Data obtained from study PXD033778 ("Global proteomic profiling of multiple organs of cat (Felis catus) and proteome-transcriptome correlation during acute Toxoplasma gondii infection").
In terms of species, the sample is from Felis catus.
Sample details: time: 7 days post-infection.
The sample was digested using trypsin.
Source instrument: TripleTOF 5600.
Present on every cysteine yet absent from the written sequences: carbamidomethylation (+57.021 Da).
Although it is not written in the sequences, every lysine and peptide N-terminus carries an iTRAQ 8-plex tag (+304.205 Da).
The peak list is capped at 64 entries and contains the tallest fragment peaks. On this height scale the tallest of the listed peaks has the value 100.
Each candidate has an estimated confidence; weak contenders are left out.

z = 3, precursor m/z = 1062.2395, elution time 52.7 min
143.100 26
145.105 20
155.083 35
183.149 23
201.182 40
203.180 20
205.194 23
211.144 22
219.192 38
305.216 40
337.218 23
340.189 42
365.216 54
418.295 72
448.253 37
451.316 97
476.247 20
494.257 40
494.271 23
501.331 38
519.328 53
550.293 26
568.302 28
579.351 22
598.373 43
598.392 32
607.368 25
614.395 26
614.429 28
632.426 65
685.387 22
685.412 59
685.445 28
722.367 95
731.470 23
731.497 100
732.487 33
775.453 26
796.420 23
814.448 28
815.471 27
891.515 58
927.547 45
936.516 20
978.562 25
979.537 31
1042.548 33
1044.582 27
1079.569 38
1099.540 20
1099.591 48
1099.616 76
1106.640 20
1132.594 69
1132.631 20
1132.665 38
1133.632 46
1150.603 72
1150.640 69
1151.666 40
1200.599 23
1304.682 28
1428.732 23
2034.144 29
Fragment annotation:
y1+: 451.32
y2+: 598.39
y3+: 685.41
y4+: 814.45
y5+: 927.55
y7+: 1099.59
y7++: 550.29
y10+: 1428.73
b1+: 418.30
b3+: 632.43
b4+: 731.50
b5+: 891.52
b6+: 978.56
b8+: 1150.64
y17-H2O++: 1044.58
b2-H2O+: 501.33
b3-H2O+: 614.43
b8-H2O+: 1132.63
int(PGPL): 365.22
int(PGPLE): 494.26
Proposed sequence: LTLVCSTAPGPLELDLTGDLESFK
Est. probability: 0.99
Next best: none
Formula: C128[13C]14H234N32[15N]2O45S
Intensity explained: 39%
Cleavages seen: 13 of 23
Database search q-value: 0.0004
Source protein: Rho GDP-dissociation inhibitor 1 (ARHGDIA, A0ABI7YR66)
Location: 131-154
Observed mass: 3183.697 Da